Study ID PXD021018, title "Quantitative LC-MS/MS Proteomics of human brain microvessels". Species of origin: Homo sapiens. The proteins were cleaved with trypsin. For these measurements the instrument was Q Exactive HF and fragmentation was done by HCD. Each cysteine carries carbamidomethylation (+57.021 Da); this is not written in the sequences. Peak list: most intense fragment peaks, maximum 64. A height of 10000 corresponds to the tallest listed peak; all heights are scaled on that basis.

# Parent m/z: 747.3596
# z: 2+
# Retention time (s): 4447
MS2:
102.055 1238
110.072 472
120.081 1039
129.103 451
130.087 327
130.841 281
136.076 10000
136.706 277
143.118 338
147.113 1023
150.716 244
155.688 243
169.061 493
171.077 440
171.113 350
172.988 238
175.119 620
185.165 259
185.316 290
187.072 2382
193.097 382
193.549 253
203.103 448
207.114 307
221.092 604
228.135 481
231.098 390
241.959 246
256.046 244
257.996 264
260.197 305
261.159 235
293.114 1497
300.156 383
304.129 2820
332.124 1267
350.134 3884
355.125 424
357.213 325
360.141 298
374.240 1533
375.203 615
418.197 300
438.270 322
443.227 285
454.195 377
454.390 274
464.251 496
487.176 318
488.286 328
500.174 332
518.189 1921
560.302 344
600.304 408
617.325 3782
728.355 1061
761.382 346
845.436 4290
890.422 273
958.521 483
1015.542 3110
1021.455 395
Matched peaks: 147.113 [y1]; 260.197 [y2]; 374.240 [y3]; 560.302 [y5]; 617.325 [y6]; 845.436 [y8]; 958.521 [y9]; 1015.542 [y10]; 187.072 [b2]; 350.134 [b3]; 129.103 [y1-H2O]; 130.087 [y1-NH3]; 357.213 [y3-NH3]; 600.304 [y6-NH3]; 728.355 [y7-H2O]; 169.061 [b2-H2O]; 332.124 [b3-H2O]; 518.189 [b5-H2O]; 102.055 [a1]; 143.118 [internal GL-CO]; 171.113 [internal GL]; 193.097 [internal GY-CO]; 221.092 [internal GY]; 228.135 [internal NI]; 293.114 [internal YE]; 300.156 [internal EGL]; 136.076 [imm. Y]
Sequences that fit:
- EGYEGLVEGGENIK, 0.99
Mods: none
Formula: C64H100N16O25
Monoisotopic mass: 1492.7046 Da
Precursor error: +0.1 ppm
Explained intensity: 74%
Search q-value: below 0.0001
Organism: Homo sapiens
Observed mass: 1492.705 Da
Peptide ends: one end was not made by the enzyme
Order not shown by the fragments: E1-G2, V7-E8, G10-E11